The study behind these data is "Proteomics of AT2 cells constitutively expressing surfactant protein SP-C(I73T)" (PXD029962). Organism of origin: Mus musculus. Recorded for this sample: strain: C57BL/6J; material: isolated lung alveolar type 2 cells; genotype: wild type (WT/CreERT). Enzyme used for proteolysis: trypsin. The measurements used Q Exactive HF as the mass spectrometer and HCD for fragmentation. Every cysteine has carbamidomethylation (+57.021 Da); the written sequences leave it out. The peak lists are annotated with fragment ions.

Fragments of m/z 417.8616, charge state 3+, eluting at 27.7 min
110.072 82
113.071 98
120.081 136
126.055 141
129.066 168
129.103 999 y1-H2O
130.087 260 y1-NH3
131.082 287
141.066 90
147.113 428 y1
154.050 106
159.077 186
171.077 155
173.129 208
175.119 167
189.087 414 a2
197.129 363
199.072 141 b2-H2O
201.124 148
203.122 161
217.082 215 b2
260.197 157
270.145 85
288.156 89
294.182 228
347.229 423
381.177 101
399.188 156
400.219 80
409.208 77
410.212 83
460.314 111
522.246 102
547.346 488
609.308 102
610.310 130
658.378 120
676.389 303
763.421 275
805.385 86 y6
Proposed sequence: SEMVDDNWKK
Confidence: 90%
PTMs: none
Molecular formula: C53H82N14O19S
Theoretical neutral mass: 1250.5601 Da
Mass error: +2.3 ppm
Backbone bonds with an ion: 3 of 9
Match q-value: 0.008
From protein: Glutamyl aminopeptidase (Enpep, P16406)
Taxon: Mus musculus
Residues the ladder does not order: S1-E2, M3-V4, D5-K9
Probable second peptide in the scan: ASESISLK, charge 2, m/z 417.73; its peaks: b2 159.08, y2 260.20, y3 347.23, y4 460.31, y5 547.35, y6 676.39, y7 763.42